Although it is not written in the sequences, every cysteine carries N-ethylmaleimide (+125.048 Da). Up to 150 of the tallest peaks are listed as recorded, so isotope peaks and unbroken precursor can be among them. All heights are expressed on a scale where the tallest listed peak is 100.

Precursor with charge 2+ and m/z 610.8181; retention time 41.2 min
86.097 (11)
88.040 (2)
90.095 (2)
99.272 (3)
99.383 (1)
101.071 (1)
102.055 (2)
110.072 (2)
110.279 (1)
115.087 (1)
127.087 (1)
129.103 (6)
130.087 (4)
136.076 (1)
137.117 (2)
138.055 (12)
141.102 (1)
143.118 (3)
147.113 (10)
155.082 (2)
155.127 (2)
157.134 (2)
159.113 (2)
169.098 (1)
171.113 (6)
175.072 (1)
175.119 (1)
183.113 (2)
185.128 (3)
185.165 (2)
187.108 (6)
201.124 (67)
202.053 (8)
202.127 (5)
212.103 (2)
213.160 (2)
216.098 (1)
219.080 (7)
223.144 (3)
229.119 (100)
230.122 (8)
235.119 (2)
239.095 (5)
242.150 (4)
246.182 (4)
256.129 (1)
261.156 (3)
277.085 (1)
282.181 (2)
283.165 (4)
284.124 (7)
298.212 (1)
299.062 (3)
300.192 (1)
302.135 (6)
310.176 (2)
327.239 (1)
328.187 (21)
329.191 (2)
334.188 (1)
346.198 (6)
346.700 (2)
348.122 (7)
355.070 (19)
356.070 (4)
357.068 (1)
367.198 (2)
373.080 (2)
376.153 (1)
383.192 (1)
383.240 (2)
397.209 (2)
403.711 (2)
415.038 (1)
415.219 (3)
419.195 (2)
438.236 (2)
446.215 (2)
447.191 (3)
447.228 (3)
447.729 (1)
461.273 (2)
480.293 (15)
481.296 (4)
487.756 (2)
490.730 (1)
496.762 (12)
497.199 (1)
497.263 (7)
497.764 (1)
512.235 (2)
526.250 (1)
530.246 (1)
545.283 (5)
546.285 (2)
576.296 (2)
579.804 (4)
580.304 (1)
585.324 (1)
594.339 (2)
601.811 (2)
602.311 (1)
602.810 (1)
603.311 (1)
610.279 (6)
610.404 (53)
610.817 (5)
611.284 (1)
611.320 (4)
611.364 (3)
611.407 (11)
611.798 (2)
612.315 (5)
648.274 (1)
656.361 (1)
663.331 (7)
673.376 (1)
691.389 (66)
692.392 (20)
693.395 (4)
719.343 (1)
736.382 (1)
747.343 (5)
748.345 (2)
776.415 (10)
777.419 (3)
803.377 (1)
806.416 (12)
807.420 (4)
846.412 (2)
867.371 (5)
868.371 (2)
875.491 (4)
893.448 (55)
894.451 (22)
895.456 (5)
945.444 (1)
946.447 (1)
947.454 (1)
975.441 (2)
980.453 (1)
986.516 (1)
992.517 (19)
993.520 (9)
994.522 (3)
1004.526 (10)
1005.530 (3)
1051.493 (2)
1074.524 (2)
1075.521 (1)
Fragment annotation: imm(L/I) at 86.097; a1 at 88.040; imm(H) at 110.072; y1-18 at 129.103; y1-17 at 130.087; y1 at 147.113; internal-VS-28 at 159.113; internal-VS-18 at 169.098; internal-LV-28 at 185.165; internal-VS at 187.108; a2 at 201.124; a2 13C at 202.127; internal-PN at 212.103; internal-LV at 213.160; b2 at 229.119; b2 13C at 230.122; internal-PH at 235.119; y2 at 246.182; internal-VSD-18 at 284.124; a3 at 300.192; internal-VSD at 302.135; b3-18 at 310.176; b3 at 328.187; b3 13C at 329.191; internal-PHV at 334.188; y6^2 at 346.198; y6^2 13C at 346.700; y3 at 383.240; b4-18 at 397.209; y7^2 at 403.711; b4 at 415.219; internal-PNPH at 446.215; y8^2 at 447.228; y8^2 13C at 447.729; y4 at 480.293; y4 13C at 481.296; y9-18^2 at 487.756; y9^2 at 496.762; y9^2 13C at 497.263; y9^2 13C2 at 497.764; b5-18 at 512.235; b5 at 530.246; internal-PNPHV at 545.283; internal-PNPHV 13C at 546.285; y5 at 594.339; precursor-18^2 at 601.811; precursor-18^2 13C at 602.311; precursor-18^2 13C2 at 602.810; precursor-18^2 13C3 at 603.311; precursor^2 at 610.817; precursor^2 13C at 611.320; y6 at 691.389; y6 13C at 692.392; y6 13C2 at 693.395; y7 at 806.416; y7 13C at 807.420; y8 at 893.448; y8 13C at 894.451; y8 13C2 at 895.456; y9 at 992.517; y9 13C at 993.520; y9 13C2 at 994.522; b10 at 1074.524; b10 13C at 1075.521
Sequences that fit:
  DLVSDPNPHVK (99%)
Share of listed intensity explained: 66% | Backbone bonds with an ion: 9 of 10 | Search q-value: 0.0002 | From protein: Serine/threonine-protein phosphatase PP2A 65 kDa regulatory subunit (Pp2A-29B, P36179)
Probable second peptide in the scan: AM[Oxidation]EVLSDTVNK/2 at m/z 611.80, with b2 at 219.080; y2 at 261.156; b3 at 348.122; b4 at 447.191; y4 at 461.273; y5 at 576.296; y6 at 663.331; y7 at 776.415; y9 at 1004.526

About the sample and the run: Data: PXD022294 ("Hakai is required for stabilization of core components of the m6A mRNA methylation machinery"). The sample was taken from Drosophila melanogaster. Experimental condition: strain: S2R+; material: cells; silac mix: Hakai knockdown (heavy) vs lacZ control knockdown (light), forward. Proteolysis was carried out with trypsin. Instrument used: Q Exactive Plus. Fragmentation used: HCD.